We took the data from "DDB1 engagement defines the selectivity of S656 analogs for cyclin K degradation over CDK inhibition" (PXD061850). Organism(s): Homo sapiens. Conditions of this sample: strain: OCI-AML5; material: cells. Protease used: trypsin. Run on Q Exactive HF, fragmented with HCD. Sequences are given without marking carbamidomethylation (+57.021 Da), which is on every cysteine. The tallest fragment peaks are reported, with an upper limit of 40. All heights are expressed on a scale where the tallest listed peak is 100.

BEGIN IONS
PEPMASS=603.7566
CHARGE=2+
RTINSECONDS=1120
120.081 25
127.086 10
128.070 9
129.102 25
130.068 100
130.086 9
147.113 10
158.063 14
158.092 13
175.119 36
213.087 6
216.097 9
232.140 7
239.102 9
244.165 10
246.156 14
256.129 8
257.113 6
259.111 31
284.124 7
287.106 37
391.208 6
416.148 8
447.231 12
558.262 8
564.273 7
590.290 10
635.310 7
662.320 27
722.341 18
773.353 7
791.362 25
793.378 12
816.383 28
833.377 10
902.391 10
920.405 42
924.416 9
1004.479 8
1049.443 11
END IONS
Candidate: [Delta:H(2)C(2)]-MEEESQSQGR (85%)
Calculated monoisotopic mass: 1205.4983 Da
Error: +0.3 ppm
Bonds covered: 7 of 9
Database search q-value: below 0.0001
Protein match: Structural maintenance of chromosomes protein 1A (SMC1A, Q14683)
Species: Homo sapiens
Measured neutral mass: 1205.499 Da
Order taken from the database: S5-Q6, S7-Q8
Labelled peaks:
175.12 y1
232.14 y2
447.23 y4
662.32 y6
791.36 y7
920.41 y8
1049.44 y9
158.06 b1
287.11 b2
416.15 b3
158.09 y1-NH3
558.26 y5-NH3
773.35 y7-H2O
902.39 y8-H2O
130.07 a1
259.11 a2
216.10 int. SQ